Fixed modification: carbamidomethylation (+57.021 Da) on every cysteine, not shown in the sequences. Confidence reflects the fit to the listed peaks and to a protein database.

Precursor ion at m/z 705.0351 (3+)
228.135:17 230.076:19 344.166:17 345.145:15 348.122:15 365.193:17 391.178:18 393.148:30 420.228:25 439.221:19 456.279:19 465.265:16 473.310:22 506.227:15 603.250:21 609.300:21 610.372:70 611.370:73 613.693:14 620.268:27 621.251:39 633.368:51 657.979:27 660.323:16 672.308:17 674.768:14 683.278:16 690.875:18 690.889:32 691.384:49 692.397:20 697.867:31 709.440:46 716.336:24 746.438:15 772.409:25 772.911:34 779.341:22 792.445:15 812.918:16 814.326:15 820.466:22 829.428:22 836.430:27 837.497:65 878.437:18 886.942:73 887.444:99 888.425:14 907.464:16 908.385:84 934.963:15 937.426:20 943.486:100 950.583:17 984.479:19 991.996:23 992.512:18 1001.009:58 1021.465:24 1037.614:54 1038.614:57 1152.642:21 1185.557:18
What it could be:
1) INIDNYDLDSLQVHNLVK (firm, 99%)
Mods: none; Chemical formula: C93H149N25O31; Calculated monoisotopic mass: 2112.0851 Da; Error: -0.8 ppm; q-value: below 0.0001; Observed mass: 2112.083 Da; Order not fixed by the main ion series: I1-N2, N15-K18
Fragment matches: b2 (228.135), int QVH (365.193), b4-NH3 (439.221), y4-NH3 (456.279), y4 (473.310), int IDNY (506.227), y5 (610.372), y11^2 (633.368), y12^2 (690.875), y6 (709.440), b6-NH3 (716.336), y13^2 (772.409), y13^2 13C (772.911), y7-NH3 (820.466), y14^2 (829.428), y7 (837.497), y15-NH3^2 (878.437), y15^2 (886.942), y15^2 13C (887.444), y16-NH3^2 (934.963), y16^2 (943.486), y8 (950.583), y17-NH3^2 (991.996), y9 (1037.614), y9 13C (1038.614), y10 (1152.642)

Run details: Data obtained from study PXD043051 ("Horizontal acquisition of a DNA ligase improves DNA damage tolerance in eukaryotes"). Sampled organism(s): Adineta vaga. Experimental condition: material: whole animal soluble protein extract. The proteins underwent trypsin digestion. Recorded on timsTOF Pro.